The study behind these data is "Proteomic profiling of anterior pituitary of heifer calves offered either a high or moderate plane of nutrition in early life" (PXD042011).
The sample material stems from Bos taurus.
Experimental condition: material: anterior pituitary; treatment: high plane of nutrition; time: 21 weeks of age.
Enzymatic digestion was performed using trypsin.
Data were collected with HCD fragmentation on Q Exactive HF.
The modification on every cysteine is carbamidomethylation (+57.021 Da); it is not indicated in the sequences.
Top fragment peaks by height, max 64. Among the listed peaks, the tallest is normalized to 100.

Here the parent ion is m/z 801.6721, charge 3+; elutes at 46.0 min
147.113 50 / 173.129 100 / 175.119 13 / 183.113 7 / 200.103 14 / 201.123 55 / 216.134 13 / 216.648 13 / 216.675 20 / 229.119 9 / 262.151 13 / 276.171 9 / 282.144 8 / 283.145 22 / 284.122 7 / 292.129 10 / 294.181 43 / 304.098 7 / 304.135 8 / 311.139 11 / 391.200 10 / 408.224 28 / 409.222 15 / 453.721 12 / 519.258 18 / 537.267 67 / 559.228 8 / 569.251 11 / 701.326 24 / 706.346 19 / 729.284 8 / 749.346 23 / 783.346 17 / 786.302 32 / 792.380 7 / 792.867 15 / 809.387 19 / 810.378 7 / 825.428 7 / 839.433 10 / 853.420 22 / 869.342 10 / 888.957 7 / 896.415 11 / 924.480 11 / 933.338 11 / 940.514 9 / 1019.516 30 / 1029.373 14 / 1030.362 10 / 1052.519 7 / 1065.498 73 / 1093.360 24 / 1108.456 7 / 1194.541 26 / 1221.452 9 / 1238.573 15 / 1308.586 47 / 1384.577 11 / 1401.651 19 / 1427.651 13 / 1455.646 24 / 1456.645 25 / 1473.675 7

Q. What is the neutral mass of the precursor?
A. With 1.00728 as the proton mass, (m/z − 1.00728) × 3 = 2401.994 Da.

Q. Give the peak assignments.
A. 175.119 (y1) | 262.151 (y2) | 409.222 (y3) | 569.251 (y4) | 729.284 (y5) | 786.302 (y6) | 933.338 (y7) | 1093.360 (y8) | 311.139 (b2) | 809.387 (b7) | 453.721 (b8²⁺) | 1019.516 (b9) | 869.342 (y7-CH4SO) | 1029.373 (y8-CH4SO) | 283.145 (a2)

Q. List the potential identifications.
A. YFSKPDAPIYQCM(ox)GCCFSR
Certainty: 99%